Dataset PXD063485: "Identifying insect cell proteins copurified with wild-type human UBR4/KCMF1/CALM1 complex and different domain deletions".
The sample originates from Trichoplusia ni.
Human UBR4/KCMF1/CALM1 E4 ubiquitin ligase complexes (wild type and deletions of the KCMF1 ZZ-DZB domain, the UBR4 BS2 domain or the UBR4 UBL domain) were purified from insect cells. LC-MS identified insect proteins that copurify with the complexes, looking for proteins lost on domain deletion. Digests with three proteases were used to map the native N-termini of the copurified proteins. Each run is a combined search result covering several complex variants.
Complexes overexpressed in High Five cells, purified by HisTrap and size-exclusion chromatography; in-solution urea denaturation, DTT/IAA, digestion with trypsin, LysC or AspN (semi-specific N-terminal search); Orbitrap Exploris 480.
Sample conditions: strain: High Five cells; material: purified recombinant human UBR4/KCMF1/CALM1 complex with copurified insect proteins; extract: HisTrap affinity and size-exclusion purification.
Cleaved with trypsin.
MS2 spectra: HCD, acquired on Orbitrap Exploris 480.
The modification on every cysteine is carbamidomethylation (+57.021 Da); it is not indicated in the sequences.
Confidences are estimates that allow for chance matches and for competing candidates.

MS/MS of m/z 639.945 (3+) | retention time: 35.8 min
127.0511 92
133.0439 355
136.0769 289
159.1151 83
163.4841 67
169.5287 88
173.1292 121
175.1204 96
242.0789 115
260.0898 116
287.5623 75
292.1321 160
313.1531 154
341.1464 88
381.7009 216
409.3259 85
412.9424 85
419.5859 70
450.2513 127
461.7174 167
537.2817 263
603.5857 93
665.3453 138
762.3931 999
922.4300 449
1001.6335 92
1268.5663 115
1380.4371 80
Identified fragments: 133.0439 = immonium C(cam), 136.0769 = immonium Y, 175.1204 = y1, 242.0789 = b3-H2O, 260.0898 = b3, 292.1321 = int YQ, 313.1531 = int PQS, 341.1464 = b4-H2O, 381.7009 = y6++, 450.2513 = y3, 461.7174 = y7++, 537.2817 = y4, 665.3453 = y5, 762.3931 = y6, 922.4300 = y7, 1268.5663 = y10
Call: GDSVYQCSVCPQSFQR
Conf.: 0.99
Elemental formula: C79H120N24O28S2; Calculated mass: 1916.8145 Da; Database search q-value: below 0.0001; Observed mass: 1916.813 Da